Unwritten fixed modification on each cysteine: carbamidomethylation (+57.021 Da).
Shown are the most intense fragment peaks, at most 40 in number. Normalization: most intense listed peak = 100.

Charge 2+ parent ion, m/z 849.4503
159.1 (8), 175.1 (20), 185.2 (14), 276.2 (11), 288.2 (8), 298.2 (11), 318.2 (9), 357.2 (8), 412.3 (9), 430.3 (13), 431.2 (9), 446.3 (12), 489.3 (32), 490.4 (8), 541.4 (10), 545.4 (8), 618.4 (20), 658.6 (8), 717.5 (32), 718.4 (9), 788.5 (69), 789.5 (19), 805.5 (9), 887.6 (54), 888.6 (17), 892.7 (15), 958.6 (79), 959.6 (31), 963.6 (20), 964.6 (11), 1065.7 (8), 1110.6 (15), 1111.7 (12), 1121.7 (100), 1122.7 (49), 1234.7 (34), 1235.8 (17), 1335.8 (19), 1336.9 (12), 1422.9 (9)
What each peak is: 175.1: y1+ | 288.2: y2+ | 489.3: y5+ | 618.4: y6+ | 717.5: y7+ | 788.5: y8+ | 887.6: y9+ | 958.6: y10+ | 1121.7: y11+ | 1234.7: y12+ | 1335.8: y13+ | 1422.9: y14+ | 276.2: b3+ | 357.2: y3-H2O+ | 446.3: b5-H2O+ | 963.6: b10-H2O+ | 490.4: y5+ 13C | 718.4: y7+ 13C | 789.5: y8+ 13C | 888.6: y9+ 13C | 959.6: y10+ 13C | 964.6: b10-H2O+ 13C | 1122.7: y11+ 13C | 1235.8: y12+ 13C | 1336.9: y13+ 13C
Best hit: GAFSTLYAVAVEGGSIR
How sure: 0.99
Alternatives: none
Mods: none
Molecular formula: C76H120N20O24
Calculated mass: 1696.8784 Da
Bonds covered: 12 of 16
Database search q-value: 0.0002
Protein: Uncharacterized protein (25N14.160, Q586K1)
Location: 833-849

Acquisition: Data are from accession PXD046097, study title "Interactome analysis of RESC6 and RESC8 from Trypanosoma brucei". Species of origin: Trypanosoma brucei. Sample conditions: strain: procyclic form 29-13; material: mitochondrial extract; extract: streptavidin pulldown of biotinylated proteins; genotype: RESC8-TurboID, RESC14 RNAi. Proteins were digested with trypsin. Recorded with HCD fragmentation (instrument: Orbitrap Fusion Lumos). The fragment scans are low resolution (about ±0.5 m/z).